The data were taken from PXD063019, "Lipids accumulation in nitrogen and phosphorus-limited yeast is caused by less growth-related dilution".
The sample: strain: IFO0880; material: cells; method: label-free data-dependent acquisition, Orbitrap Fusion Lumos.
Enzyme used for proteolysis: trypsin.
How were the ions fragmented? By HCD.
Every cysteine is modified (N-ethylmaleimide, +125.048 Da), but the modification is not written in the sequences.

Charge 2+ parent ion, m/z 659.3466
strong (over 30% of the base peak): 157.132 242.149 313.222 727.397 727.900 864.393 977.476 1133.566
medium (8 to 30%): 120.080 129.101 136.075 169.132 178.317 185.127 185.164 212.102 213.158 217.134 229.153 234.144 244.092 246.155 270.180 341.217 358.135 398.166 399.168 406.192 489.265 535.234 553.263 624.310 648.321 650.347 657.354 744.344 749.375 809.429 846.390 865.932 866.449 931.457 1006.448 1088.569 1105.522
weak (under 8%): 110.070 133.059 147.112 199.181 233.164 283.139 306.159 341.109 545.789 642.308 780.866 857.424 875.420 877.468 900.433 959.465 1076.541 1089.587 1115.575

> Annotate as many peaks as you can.
y1+ +K = 147.112, y2+ +S = 234.144, y4+ +GD = 406.192, y5+ +E = 535.234, y6+ +L = 648.321, y8+ +DT = 864.393, y9+ +L = 977.476, y10+ +V = 1076.541, y11+ +G = 1133.566, b2+ +AL = 185.127, b3+ +G = 242.149, b4+ +V = 341.217, y1-H2O+ = 129.101, y9-H2O+ = 959.465, a2+ = 157.132, a4+ = 313.222, p-H2O++ = 650.347, int. VL-CO = 185.164, int. VL = 213.158, int. LGV = 270.180

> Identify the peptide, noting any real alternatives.
ALGVLDTLEGDSK
Estimated probability: 0.99

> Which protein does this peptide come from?
BY PROTMAP: gi|472587693|gb|EMS25189.1| DNA polymerase phi subunit [Rhodosporidium toruloides NP11] gi|647398750|emb|CDR42965.1| RHTO0S07e05952g1_1 [Rhodosporidium toruloides] (FGENESH: predicted gene_7.177, A0A0K3CL55, Rhodotorula toruloides), residues 589 to 601.

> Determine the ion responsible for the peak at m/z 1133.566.
At m/z 1133.566 the ion is y11+, which denotes the last 11 residues (GVLDTLEGDSK), charge 1+.

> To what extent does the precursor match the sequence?
From the calculated m/z, 659.3485, an error of -2.8 ppm follows.

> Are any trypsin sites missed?
No missed sites.